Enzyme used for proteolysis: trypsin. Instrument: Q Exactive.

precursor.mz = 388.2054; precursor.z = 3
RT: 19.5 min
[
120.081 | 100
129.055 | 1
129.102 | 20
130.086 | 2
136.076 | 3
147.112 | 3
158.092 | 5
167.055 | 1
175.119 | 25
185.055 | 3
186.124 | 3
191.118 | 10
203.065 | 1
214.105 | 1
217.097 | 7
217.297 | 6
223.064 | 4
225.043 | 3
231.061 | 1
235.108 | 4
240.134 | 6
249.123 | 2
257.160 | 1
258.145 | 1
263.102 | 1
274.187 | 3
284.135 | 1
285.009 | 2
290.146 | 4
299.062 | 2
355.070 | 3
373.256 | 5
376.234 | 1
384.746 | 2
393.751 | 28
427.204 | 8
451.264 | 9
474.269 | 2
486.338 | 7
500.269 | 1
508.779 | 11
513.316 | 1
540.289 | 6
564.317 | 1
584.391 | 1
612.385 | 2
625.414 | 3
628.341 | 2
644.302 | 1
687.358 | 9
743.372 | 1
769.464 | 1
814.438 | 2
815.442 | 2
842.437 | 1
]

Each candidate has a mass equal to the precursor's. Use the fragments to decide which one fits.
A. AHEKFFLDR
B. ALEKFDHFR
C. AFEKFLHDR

Choice C (AFEKFLHDR). The b and y ion matches total 2 for A, 1 for B and 6 for C.

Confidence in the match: very high, 99%
Assignments: 120.081 (immonium F), 158.092 (y1-NH3+), 175.119 (y1+), 191.118 (a2+), 214.105 (y3++), 240.134 (int EK-H2O), 258.145 (int EK), 290.146 (y2+), 427.204 (y3+), 540.289 (y4+), 687.358 (y5+)